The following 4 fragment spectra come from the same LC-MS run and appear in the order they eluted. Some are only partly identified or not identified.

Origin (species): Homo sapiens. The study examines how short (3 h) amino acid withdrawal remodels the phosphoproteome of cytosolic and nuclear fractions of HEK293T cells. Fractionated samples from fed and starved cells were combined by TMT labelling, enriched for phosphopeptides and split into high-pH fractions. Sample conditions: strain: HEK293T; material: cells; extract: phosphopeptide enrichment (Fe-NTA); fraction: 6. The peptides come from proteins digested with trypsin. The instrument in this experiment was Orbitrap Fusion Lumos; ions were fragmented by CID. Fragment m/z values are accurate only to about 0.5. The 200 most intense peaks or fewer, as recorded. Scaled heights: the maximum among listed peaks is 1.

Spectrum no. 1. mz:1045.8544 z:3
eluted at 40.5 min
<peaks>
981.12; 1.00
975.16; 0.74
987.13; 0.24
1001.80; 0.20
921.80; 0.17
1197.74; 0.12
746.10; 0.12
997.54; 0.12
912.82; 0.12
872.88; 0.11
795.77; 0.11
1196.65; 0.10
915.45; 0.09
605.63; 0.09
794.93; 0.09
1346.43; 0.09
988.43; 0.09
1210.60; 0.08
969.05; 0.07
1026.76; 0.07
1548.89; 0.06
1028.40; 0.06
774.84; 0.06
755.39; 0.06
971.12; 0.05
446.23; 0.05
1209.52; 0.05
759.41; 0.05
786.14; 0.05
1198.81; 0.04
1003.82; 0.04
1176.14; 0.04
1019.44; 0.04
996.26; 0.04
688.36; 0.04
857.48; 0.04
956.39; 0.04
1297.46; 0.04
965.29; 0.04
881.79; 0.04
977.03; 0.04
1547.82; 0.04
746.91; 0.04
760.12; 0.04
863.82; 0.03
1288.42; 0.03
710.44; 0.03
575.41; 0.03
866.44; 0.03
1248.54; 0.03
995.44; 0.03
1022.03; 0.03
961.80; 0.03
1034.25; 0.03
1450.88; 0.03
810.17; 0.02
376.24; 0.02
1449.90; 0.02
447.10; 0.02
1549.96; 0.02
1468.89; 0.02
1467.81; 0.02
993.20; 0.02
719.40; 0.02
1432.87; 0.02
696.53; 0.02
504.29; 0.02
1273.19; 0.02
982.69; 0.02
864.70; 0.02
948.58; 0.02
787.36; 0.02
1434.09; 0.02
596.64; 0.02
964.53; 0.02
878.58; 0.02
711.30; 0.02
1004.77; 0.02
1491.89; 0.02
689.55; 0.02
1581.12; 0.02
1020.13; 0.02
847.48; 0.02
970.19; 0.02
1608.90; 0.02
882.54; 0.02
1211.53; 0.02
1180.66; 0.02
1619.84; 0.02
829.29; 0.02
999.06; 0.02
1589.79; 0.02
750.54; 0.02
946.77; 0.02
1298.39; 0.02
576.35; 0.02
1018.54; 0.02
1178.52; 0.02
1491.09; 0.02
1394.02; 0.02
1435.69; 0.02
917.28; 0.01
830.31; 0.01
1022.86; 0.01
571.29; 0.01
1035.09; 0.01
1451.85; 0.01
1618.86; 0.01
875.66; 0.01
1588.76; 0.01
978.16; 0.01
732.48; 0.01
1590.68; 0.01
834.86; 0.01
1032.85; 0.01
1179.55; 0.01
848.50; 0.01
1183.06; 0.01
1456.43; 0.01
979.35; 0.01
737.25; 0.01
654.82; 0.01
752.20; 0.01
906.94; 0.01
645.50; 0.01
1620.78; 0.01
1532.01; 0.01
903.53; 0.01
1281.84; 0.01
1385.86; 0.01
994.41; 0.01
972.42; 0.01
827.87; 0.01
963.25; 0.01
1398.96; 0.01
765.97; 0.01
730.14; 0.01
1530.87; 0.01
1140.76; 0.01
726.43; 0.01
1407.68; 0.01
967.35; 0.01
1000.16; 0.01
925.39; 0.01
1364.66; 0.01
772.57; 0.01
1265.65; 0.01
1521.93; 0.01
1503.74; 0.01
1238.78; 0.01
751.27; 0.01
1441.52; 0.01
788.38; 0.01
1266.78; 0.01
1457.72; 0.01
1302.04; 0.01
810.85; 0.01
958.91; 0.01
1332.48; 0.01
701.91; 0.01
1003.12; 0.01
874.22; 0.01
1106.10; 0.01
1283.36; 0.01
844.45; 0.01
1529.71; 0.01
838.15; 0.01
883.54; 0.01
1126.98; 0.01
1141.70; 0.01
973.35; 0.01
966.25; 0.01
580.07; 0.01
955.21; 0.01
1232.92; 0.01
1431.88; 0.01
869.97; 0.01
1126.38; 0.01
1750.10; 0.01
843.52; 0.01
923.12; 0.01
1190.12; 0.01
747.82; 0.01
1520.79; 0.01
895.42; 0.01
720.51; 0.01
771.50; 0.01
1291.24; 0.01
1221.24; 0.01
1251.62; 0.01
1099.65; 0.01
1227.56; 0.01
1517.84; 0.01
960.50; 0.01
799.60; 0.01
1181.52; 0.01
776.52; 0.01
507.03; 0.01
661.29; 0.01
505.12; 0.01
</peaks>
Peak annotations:
  376.24 y1
  446.23 b2
  504.29 y2
  505.12 y2 13C
  575.41 y3
  605.63 b9-H3PO4++
  688.36 y4
  689.55 y4 13C
  710.44 b11-H3PO4++
  746.10 b12-H3PO4++
  759.41 b11++
  794.93 b12++
  810.17 y13++
  915.45 y6 or y15++
  921.80 b15-H3PO4++
  1196.65 y9
  1209.52 b9-H3PO4
  1449.90 y12-H3PO4
  1450.88 y11
  1451.85 y11 13C
  1547.82 y12
Putative peptide: [TMT6plex]-TDSQSVRHS[Phospho]PIAPSS[Phospho]PSPQVLAQK[TMT6plex]
Match confidence: 80%
Runners-up: [TMT6plex]-TDSQSVRHS[Phospho]PIAPS[Phospho]SPSPQVLAQK[TMT6plex] [5%]
Protein: Inner centromere protein (INCENP, Q9NQS7)

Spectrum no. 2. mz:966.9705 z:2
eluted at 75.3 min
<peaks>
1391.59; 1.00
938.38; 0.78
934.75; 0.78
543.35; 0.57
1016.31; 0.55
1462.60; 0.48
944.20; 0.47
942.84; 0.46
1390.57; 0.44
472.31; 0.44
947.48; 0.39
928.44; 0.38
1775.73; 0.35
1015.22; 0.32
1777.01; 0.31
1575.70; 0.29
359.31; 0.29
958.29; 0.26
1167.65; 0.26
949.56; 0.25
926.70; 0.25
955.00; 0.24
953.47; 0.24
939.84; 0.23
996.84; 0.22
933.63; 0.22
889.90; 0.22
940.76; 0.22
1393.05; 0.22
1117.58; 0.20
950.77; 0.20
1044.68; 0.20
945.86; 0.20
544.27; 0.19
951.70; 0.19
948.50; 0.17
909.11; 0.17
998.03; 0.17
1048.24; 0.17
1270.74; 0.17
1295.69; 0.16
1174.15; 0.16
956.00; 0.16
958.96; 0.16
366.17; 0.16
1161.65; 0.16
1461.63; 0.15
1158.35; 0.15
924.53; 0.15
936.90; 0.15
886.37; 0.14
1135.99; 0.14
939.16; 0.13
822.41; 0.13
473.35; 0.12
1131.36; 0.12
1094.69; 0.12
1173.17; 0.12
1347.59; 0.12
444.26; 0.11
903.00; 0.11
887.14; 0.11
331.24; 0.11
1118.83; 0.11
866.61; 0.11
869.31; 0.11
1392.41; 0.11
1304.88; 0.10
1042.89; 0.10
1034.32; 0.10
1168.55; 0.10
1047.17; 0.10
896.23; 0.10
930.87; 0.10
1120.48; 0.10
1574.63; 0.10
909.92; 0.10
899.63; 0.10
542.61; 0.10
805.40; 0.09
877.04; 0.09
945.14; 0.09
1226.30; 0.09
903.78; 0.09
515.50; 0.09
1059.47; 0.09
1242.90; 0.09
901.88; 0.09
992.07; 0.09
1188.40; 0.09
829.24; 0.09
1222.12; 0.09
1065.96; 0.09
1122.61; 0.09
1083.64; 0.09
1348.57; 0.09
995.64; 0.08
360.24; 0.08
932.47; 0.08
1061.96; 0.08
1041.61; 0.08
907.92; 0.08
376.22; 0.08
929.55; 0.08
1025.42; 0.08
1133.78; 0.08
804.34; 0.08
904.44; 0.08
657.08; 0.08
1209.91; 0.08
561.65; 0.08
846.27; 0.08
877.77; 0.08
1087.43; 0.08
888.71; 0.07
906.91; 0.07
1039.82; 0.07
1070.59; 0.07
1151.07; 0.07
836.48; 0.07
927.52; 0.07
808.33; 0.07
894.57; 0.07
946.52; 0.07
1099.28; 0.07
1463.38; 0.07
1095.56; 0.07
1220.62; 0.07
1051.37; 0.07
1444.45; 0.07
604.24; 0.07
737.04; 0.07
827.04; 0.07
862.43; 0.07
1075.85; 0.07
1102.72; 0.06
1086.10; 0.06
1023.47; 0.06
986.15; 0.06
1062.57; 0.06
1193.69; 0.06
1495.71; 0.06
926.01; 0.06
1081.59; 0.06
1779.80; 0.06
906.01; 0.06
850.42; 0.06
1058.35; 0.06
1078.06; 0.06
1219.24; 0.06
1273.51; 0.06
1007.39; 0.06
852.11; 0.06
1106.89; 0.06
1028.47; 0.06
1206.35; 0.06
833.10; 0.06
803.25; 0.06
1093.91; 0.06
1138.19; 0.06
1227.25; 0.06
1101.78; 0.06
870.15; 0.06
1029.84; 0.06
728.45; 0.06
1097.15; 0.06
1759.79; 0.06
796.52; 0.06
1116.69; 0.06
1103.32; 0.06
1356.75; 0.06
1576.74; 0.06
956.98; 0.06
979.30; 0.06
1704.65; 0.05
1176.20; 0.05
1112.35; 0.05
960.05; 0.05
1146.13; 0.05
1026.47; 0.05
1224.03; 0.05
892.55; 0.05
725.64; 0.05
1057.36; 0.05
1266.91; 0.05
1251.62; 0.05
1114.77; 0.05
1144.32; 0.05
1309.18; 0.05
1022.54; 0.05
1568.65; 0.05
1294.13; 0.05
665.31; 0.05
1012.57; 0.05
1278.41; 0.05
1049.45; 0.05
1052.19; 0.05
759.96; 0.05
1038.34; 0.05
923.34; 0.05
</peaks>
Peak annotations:
  331.24 a1
  359.31 b1
  360.24 b1 13C
  444.26 a2
  472.31 b2
  473.35 b2 13C
  543.35 b3
  544.27 b3 13C
  886.37 y6
  1161.65 b8
  1347.59 b9
  1348.57 b9 13C
  1390.57 y10
  1461.63 y11
  1574.63 y12
Putative peptide: [TMT6plex]-ELAPYDENWFYTR
Match confidence: 75%

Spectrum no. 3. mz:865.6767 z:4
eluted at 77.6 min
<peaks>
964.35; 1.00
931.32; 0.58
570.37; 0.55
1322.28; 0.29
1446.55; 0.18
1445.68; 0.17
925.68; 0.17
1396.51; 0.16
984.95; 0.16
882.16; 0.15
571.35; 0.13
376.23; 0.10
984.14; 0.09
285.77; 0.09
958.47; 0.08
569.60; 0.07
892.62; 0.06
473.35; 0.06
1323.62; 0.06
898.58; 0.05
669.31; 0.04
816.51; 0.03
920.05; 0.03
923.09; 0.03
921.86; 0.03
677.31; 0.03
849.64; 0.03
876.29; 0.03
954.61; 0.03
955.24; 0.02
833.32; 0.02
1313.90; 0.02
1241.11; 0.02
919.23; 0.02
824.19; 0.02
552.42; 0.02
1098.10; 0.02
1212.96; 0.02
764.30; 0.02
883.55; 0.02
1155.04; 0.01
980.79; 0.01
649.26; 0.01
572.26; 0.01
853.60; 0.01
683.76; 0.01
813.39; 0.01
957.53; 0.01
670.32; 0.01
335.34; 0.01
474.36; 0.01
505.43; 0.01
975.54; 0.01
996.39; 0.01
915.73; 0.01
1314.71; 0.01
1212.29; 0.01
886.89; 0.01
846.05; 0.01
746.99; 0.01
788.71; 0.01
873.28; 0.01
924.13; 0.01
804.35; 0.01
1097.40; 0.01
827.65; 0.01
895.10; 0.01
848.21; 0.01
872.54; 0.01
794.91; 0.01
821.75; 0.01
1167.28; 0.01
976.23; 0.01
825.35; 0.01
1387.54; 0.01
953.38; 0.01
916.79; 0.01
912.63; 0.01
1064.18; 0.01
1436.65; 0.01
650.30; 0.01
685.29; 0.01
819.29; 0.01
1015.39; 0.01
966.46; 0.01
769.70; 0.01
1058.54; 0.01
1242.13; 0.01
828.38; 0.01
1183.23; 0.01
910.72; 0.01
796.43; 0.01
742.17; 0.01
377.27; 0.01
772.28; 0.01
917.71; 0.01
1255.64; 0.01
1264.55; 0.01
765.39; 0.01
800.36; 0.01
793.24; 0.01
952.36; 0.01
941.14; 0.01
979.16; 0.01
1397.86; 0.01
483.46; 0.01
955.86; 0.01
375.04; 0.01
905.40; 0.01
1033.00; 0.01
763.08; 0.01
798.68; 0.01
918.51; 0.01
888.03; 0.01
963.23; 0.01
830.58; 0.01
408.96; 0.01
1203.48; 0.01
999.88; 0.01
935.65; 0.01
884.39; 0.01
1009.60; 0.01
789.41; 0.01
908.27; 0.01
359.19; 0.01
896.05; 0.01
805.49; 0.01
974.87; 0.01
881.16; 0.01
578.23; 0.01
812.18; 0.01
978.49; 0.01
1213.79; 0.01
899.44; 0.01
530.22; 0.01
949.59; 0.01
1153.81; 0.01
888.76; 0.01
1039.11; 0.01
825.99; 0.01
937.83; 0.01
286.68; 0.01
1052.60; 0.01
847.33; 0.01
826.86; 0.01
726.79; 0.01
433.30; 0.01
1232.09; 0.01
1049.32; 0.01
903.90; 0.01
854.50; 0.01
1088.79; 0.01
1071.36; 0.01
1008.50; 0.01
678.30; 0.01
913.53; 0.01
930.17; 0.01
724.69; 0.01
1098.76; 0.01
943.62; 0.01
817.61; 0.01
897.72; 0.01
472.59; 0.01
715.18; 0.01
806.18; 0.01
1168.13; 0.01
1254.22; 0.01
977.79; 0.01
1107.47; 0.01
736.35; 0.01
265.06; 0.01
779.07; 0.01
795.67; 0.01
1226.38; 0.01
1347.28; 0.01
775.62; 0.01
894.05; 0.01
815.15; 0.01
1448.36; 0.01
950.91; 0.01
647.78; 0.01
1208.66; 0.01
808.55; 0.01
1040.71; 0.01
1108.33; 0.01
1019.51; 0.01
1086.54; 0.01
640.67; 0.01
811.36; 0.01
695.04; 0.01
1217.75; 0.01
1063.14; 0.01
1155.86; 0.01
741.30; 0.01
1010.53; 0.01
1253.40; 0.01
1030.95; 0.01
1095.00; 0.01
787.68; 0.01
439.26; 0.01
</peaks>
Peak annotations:
  285.77 y3++
  376.23 y1
  377.27 y1 13C
  473.35 y2
  474.36 y2 13C
  570.37 y3
  571.35 y3 13C
  669.31 y4
  670.32 y4 13C
  677.31 b4
  678.30 b4 13C
  816.51 y5
  817.61 y5 13C
  833.32 b6-H3PO4
  920.05 b12++
  931.32 b6
  984.14 b14-H3PO4++
  984.95 b13++
  1241.11 b18++
  1396.51 b20++ or b21-H3PO4++
  1445.68 b21++ or b22-H3PO4++
Putative peptide: [TMT6plex]-ENGFSS[Phospho]PPQIK[TMT6plex]DEPEDDGYFVPPK[TMT6plex]
Match confidence: 95%
Runners-up: [TMT6plex]-ENGFS[Phospho]SPPQIK[TMT6plex]DEPEDDGYFVPPK[TMT6plex] [5%]
Elemental formula: C145[13C]12H235N31[15N]3O51P | Theoretical neutral mass: 3458.6892 Da | Bond coverage: 10 of 23 | Protein: DNA topoisomerase 1 (TOP1, P11387)

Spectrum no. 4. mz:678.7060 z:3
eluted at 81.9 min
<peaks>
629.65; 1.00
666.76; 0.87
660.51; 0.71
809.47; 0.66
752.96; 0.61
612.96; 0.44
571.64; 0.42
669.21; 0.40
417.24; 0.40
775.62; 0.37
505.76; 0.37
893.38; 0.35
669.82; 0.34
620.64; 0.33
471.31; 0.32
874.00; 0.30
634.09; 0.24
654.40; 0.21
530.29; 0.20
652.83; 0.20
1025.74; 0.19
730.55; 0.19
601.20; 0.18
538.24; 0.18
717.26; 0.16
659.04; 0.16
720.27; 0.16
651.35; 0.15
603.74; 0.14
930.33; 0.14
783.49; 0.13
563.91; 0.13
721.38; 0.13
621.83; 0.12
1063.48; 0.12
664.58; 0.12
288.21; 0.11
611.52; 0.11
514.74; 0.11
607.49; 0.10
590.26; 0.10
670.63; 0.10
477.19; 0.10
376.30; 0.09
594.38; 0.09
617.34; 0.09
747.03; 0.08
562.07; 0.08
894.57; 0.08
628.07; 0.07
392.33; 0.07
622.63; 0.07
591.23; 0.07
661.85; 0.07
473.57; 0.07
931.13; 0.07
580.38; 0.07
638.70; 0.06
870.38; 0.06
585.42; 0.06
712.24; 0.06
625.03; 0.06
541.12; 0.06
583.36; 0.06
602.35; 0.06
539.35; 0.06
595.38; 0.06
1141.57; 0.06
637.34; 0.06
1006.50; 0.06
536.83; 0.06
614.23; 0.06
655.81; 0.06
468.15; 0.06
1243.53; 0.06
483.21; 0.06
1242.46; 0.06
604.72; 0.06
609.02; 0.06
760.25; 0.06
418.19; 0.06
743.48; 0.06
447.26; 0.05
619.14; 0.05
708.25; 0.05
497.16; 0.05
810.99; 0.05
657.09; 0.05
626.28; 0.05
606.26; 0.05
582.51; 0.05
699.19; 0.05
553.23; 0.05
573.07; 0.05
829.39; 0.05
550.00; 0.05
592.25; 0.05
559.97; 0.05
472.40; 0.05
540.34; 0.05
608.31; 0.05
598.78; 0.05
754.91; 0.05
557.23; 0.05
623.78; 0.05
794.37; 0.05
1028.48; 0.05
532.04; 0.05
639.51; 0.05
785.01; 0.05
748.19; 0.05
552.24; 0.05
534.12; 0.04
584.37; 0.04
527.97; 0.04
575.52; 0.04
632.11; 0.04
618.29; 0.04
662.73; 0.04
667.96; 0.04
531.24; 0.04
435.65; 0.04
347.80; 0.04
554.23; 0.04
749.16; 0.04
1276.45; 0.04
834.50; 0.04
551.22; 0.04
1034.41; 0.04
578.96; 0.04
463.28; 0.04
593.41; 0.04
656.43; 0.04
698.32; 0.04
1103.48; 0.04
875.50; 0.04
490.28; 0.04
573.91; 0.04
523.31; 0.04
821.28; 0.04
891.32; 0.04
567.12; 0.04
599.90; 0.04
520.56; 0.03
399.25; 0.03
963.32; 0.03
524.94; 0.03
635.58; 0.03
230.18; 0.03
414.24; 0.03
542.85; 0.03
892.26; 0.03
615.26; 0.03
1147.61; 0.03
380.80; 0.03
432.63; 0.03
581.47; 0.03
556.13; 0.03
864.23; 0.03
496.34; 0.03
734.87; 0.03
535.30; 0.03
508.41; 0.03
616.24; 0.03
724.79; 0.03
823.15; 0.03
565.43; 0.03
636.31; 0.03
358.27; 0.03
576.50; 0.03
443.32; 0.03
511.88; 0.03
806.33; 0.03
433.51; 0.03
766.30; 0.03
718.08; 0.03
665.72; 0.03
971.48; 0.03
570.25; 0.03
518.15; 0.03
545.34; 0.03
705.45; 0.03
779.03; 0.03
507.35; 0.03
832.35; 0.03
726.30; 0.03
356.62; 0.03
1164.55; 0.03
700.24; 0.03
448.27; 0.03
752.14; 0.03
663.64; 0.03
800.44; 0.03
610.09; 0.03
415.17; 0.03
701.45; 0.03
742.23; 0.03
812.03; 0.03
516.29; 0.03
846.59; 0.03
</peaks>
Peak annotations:
  288.21 y2
  417.24 y3
  418.19 y3 13C
  471.31 b3
  472.40 b3 13C
  477.19 b9-H2O++
  505.76 b10-H2O++
  514.74 b10++
  530.29 y4
  531.24 y4 13C
  571.64 b11++
  601.20 y5
  602.35 y5 13C
  617.34 y11-H2O++
  652.83 b12++ or y12-H2O++
  717.26 b13++
  752.96 b14++
  783.49 b7
  809.47 b15++
  874.00 b16++
  893.38 y7
  894.57 y7 13C
  971.48 b9
  1006.50 y8
  1063.48 y9
Putative peptide: [TMT6plex]-AAVPSGASTGIYEALELR
Match confidence: 90%
Elemental formula: C87[13C]4H149N22[15N]O29 | Theoretical neutral mass: 2033.0996 Da | Bond coverage: 9 of 17